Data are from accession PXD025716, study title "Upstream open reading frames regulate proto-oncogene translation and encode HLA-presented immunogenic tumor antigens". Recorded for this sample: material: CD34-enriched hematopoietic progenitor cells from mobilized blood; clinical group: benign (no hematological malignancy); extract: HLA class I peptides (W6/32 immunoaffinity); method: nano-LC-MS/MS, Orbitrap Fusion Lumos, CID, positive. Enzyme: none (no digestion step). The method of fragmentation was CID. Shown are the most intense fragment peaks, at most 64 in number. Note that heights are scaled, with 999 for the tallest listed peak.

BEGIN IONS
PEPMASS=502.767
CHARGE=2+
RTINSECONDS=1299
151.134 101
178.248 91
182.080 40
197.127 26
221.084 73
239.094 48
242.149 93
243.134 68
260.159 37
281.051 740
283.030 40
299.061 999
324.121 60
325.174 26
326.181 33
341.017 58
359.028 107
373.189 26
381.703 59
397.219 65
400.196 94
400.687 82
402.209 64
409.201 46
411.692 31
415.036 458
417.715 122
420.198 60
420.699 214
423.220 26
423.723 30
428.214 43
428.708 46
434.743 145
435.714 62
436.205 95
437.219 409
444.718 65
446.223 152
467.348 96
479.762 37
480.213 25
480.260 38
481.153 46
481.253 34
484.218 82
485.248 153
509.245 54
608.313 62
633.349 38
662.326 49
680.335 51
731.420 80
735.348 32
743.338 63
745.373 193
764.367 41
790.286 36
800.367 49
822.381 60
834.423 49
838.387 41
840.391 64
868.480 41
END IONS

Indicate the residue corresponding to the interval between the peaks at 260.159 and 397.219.
Gap of 137.060 observed, consistent with residue mass 137.059 for histidine (H).

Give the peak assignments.
437.219 -> b8^2+ | 745.373 -> b7 | 417.715 -> y7^2+ | 242.149 -> y2-18 | 243.134 -> y2-17 | 397.219 -> y3 | 608.313 -> b6 | 509.245 -> b5 | 834.423 -> y7 | 428.708 -> b8-17^2+ | 409.201 -> y7-17^2+ | 428.214 -> b8-18^2+ | 633.349 -> y5 | 260.159 -> y2 | 481.253 -> a5 | 373.189 -> b7^2+

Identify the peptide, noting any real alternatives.
GLSNHVHQL - 98%